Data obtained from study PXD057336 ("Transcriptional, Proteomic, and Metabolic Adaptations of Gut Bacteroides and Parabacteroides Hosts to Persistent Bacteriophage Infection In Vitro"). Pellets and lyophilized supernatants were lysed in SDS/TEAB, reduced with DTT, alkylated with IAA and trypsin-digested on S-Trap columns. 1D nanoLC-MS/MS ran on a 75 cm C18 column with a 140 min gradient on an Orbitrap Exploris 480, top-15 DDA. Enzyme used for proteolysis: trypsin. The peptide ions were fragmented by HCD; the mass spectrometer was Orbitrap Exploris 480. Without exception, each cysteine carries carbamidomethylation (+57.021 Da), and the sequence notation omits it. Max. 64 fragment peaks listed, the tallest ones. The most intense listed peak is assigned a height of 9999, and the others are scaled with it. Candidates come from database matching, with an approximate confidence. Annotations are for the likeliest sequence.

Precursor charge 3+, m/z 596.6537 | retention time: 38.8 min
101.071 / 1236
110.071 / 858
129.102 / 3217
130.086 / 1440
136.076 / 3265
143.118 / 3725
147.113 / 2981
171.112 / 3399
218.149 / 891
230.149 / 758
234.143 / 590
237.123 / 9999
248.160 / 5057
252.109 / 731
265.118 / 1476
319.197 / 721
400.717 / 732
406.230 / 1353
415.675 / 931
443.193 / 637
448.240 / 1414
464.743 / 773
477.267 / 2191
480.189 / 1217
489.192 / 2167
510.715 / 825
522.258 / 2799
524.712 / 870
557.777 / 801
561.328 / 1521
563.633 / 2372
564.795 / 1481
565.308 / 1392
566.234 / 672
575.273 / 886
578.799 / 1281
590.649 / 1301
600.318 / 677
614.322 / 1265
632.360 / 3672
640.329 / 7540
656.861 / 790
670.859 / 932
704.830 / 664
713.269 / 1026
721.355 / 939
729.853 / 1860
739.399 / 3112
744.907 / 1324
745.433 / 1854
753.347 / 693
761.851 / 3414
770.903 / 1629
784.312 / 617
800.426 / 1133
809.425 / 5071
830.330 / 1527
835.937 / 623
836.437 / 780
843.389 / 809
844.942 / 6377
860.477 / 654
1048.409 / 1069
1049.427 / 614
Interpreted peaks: {"147.113": "y(1)+ +K", "248.160": "y(2)+ +T", "448.240": "y(4)+ +AE", "561.328": "y(5)+ +I", "632.360": "y(6)+ +A", "860.477": "y(8)+ +DI", "744.907": "y(13)++", "809.425": "y(14)++ +E", "844.942": "y(15)++ +A", "563.633": "y(15)+++", "171.112": "b(2)+ +VA", "800.426": "b(7)+", "400.717": "b(7)++", "464.743": "b(8)++ +Q", "522.258": "b(9)++ +D", "578.799": "b(10)++ +I", "614.322": "b(11)++ +A", "670.859": "b(12)++ +I", "770.903": "b(14)++ +AE", "129.102": "y(1)-H2O+", "130.086": "y(1)-NH3+", "230.149": "y(2)-H2O+", "835.937": "y(15)-H2O++", "836.437": "y(15)-NH3++", "143.118": "a(2)+", "590.649": "precursor-H2O+++", "101.071": "Imm-Q"}
Candidate sequences:
1) VAETRKDQDIAIAETK | confident, 99%
Molecular formula: C75H130N22O28; Precursor mass error: -1.8 ppm; Explained intensity: 48%; Backbone bonds with an ion: 11 of 15; Precursor neutral mass: 1786.939 Da
Apparently also in the isolation window: TYGGHGEQM[+15.9949]AVYASTAK (3+, m/z 596.27): y(2)+ 218.149, b(2)+ 265.118, y(3)+ 319.197, y(4)+ 406.230, y(5)+ 477.267, y(6)+ 640.329, y(7)+ 739.399, b(10)+ 1048.409